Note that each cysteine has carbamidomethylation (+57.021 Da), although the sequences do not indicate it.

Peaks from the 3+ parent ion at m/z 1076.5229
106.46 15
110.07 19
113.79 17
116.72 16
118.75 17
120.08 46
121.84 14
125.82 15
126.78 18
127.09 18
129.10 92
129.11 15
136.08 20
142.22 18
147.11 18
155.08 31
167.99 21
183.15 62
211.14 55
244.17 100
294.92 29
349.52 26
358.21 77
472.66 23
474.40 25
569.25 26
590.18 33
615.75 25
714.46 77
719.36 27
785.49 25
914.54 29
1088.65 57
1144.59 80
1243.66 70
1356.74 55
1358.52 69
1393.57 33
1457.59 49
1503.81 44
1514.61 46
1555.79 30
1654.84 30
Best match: unassigned

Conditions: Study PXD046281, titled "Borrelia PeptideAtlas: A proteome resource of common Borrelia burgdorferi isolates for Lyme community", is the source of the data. The sample analysed here came from Borreliella burgdorferi. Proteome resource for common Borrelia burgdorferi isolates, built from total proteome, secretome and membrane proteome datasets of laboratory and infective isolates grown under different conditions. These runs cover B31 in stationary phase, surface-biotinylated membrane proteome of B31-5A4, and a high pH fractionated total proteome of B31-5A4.